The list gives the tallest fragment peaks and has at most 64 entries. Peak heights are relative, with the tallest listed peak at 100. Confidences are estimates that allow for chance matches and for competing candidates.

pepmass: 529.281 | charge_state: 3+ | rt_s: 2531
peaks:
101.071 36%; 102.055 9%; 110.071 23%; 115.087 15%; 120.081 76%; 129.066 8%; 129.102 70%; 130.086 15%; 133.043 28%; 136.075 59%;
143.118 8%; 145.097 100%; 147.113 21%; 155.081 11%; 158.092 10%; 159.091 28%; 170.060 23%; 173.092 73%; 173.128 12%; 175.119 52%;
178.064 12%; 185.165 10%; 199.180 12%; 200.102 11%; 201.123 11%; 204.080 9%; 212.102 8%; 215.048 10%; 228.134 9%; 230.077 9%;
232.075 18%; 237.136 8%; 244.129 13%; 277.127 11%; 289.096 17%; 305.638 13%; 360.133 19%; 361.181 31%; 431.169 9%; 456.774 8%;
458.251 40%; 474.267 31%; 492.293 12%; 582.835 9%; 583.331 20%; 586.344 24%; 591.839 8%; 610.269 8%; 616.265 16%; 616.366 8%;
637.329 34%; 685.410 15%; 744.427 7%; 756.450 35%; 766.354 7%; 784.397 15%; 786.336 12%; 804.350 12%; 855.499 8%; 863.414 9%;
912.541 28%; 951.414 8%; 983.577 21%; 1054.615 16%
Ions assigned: 145.097 (a2), 173.092 (b2), 175.119 (y1), 458.251 (y3), 101.071 (imm Q), 756.450 (y6), 133.043 (imm C(cam)), 159.091 (imm W), 912.541 (y8), 586.344 (y4), 983.577 (y9), 583.331 (y11-17^2), 360.133 (int. AC[+57.0215]Q), 1054.615 (y10), 685.410 (y5), 244.129 (b3), 492.293 (y9^2), 200.102 (int. AAG), 155.081 (b2-18), 158.092 (y1-17), 228.134 (int. AGV), 431.169 (int. AAC[+57.0215]Q), 456.774 (y8^2), 591.839 (y11^2)
Sequence: TAAC[+57.0215]QAAGVAVKPWR (almost certain, 99%)
Modifications: carbamidomethylation on C4; Molecular formula: C69H112N22O19S; Monoisotopic mass: 1584.8195 Da; Protein match: IgGFc-binding protein (FCGBP, Q9Y6R7); Residues: 5098-5112; Taxon: Homo sapiens; Measured neutral mass: 1584.821 Da; Cleavage: one end was not made by the enzyme

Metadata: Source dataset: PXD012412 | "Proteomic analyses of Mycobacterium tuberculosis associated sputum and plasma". The study's record names Mycobacterium tuberculosis and Homo sapiens. Proteolysis was carried out with trypsin. Setup: Q Exactive, HCD.